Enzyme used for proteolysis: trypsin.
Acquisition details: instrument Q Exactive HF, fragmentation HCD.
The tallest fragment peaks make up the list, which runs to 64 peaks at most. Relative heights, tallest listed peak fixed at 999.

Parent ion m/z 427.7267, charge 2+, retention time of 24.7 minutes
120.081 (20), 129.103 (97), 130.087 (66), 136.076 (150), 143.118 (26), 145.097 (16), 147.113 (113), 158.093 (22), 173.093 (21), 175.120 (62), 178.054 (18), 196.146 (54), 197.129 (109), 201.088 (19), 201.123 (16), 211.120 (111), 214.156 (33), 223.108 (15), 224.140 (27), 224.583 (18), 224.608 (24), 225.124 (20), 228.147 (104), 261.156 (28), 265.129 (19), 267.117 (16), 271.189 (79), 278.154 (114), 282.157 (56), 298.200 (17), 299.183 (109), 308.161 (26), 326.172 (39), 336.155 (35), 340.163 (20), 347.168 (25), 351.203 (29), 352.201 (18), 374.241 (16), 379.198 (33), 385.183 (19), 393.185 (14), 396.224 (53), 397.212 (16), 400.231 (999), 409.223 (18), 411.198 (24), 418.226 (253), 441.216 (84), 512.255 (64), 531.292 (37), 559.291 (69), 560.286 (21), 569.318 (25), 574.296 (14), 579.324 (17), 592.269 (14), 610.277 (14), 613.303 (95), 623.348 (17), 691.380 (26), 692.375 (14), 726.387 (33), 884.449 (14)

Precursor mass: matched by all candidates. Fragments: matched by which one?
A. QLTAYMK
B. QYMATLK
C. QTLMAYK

Option A. Tally of matched b and y ions: 6 for A, 2 for B and 3 for C.

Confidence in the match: very high
Interpreted peaks: 147.113 [y1+], 278.154 [y2+], 441.216 [y3+], 512.255 [y4+], 613.303 [y5+], 726.387 [y6+], 129.103 [y1-H2O+], 130.087 [y1-NH3+], 224.140 [b2-H2O+], 225.124 [b2-NH3+], 326.172 [b3-NH3+], 396.224 [b4-H2O+], 397.212 [b4-NH3+], 559.291 [b5-H2O+], 214.156 [a2+], 336.155 [internal-TAY], 136.076 [immonium Y]